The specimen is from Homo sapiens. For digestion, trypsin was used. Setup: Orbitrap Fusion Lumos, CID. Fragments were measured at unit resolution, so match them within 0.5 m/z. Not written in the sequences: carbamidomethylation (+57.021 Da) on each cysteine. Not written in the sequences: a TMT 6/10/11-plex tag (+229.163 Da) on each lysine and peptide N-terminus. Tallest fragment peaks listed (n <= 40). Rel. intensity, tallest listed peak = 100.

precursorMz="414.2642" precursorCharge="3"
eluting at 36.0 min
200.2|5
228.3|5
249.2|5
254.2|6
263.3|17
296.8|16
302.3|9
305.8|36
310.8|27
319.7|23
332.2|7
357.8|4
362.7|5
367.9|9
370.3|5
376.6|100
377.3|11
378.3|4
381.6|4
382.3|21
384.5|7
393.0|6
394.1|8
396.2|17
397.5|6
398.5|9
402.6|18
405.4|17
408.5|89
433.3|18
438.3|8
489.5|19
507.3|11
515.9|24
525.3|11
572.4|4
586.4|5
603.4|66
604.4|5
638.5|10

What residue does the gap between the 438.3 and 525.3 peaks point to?
The spacing comes out at 87.0. That corresponds to serine (S), residue mass 87.0.

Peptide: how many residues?
Peptide length = 7 residues.

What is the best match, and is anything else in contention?
AHSINLK (confidence 98%)

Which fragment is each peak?
376.6: b5++ or y1+
408.5: parent-H2O+++
603.4: y3+
310.8: b4-H2O++
319.7: b4++
489.5: y2+
433.3: b6++
402.6: y5++
263.3: b3++
525.3: b3+
507.3: b3-H2O+
638.5: b4+
367.9: b5-H2O++
302.3: y3++
438.3: b2+
586.4: y3-NH3+
604.4: y3+ isotope

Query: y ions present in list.
y2, y3 and y5.

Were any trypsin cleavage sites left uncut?
No, none.

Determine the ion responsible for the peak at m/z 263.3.
mz=263.3; ion=b3++; description=the first 3 residues (AHS), charge 2+

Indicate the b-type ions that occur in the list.
b2, b3, b4 and b6.